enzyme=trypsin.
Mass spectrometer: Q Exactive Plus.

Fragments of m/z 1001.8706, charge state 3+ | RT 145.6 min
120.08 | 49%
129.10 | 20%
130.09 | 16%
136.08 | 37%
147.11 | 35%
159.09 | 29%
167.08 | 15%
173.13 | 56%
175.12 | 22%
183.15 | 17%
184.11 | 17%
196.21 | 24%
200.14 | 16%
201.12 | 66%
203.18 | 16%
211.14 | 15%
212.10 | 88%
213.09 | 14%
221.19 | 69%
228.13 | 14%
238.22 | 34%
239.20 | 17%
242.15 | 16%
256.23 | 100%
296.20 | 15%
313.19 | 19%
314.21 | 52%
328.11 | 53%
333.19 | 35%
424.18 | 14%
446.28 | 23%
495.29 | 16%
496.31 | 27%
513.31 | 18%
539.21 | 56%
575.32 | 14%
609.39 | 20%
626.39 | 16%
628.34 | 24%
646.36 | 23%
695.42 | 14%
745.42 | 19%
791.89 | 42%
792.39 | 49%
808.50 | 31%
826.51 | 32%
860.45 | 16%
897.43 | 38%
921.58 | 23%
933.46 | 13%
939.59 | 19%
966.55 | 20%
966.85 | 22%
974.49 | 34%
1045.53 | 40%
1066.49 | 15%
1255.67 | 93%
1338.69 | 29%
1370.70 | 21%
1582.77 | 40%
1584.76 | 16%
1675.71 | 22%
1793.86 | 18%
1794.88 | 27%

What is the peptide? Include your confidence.
TVLLSIQALLSAPNPDDPLANDVAELWK
Confidence: near certain, 99%

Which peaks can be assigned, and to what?
- y11, 1255.67
- internal-PN, 212.10
- b2, 201.12
- internal-PNPDD, 539.21
- a2, 173.13
- internal-PDD, 328.11
- b3, 314.21
- y14^2+i, 792.39
- y14^2, 791.89
- y9, 1045.53
- y14, 1582.77
- y16^2, 897.43
- y1, 147.11
- y2, 333.19
- y8, 974.49
- b8, 826.51
- b8-18, 808.50
- imm W, 159.09
- y16+i, 1794.88
- b5-18, 496.31
- y11^2, 628.34
- b9-18, 921.58
- y5, 646.36
- y3, 446.28
- y12, 1370.70
- b6-18, 609.39
- y1-18, 129.10
- y6, 745.42
- b9, 939.59
- internal-IQA, 313.19
- y16, 1793.86
- internal-PL-28, 183.15
- internal-PN-28, 184.11
- y7, 860.45
- y1-17, 130.09
- internal-IQ, 242.15
- internal-PL, 211.14
- b3-18, 296.20
- y4, 575.32
- internal-PNPD, 424.18
- internal-PD, 213.09

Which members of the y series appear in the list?
y1, y2, y3, y4, y5, y6, y7, y8, y9, y11, y12, y14 and y16.